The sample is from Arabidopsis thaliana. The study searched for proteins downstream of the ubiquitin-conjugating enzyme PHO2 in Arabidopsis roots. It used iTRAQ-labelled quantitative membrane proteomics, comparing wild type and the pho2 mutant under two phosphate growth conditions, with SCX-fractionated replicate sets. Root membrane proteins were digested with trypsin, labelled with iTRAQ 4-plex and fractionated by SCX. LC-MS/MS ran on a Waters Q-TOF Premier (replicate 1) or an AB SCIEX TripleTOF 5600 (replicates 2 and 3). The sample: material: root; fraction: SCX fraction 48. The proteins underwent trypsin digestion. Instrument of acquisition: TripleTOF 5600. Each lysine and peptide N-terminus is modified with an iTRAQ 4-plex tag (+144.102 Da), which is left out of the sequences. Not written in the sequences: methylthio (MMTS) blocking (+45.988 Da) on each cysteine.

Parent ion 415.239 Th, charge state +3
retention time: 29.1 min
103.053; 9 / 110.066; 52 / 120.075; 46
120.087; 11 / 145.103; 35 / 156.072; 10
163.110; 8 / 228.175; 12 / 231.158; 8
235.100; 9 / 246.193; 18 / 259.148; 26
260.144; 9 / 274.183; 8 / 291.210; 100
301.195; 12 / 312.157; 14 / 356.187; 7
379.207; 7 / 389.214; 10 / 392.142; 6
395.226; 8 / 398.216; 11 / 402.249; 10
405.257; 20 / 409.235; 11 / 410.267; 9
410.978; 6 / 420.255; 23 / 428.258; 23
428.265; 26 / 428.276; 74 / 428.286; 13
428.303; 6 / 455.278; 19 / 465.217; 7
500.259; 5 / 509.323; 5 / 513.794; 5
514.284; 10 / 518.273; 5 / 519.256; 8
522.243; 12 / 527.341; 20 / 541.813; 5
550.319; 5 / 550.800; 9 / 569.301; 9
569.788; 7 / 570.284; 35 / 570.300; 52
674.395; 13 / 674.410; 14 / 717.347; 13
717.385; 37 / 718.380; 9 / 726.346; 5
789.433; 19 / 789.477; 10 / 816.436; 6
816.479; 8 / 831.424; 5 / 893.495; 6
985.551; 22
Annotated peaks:
* 291.210 = y1 +K
* 428.276 = y2 +H
* 527.341 = y3 +V
* 674.410 = y4 +F
* 789.433 = y5 +D
* 395.226 = y5^2
* 985.551 = y7 +PV
* 259.148 = b1 +N
* 455.278 = b3 +PV
* 570.300 = b4 +D
* 816.436 = b6 +FV
* 274.183 = y1-NH3
* 231.158 = a1
* 409.235 = parent-H2O^3
* 312.157 = PVD internal
Rank 1: NPVDFVHK (prob. 0.99)
Modifications: only the fixed ones | Share of listed intensity explained: 38% | Bond coverage: 6 of 7 | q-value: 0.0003